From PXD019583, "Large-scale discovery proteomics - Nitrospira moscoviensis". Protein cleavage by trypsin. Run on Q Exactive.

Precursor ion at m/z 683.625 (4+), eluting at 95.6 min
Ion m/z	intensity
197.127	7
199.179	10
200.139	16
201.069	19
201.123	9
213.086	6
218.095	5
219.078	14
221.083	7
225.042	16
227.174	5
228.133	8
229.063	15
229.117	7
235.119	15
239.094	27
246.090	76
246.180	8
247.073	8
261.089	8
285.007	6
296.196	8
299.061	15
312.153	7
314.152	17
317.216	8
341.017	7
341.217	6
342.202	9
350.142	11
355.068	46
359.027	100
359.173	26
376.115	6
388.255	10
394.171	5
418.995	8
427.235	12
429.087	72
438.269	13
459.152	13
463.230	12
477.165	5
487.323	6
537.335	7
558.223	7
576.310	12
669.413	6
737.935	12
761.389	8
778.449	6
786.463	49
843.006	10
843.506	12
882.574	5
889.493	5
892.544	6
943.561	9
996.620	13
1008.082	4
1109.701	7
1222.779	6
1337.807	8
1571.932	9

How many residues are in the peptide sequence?
Residue count: 25.

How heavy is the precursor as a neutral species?
2730.471 Da, the result of (m/z minus 1.00728) times 4.

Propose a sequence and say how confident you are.
  MNLLDMETVLPHDLINAKPVVAAVK (very high)

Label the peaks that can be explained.
a2	218.095
b2-NH3	229.063
b2	246.090
y2	246.180
PVV internal	296.196
y3	317.216
NLL internal	341.217
LLD internal	342.202
PHD internal	350.142
b3	359.173
DME internal	376.115
y4	388.255
PVVAA internal	438.269
LPHD internal	463.230
DMET internal	477.165
y5	487.323
PVVAAV internal	537.335
PHDLI internal	576.310
y13^2	669.413
y14^2	737.935
y15^2	786.463
y16^2	843.006
y16^2 iso1	843.506
y9	882.574
y17^2	892.544
y10	996.620
y11	1109.701
y12	1222.779
y13	1337.807
y15	1571.932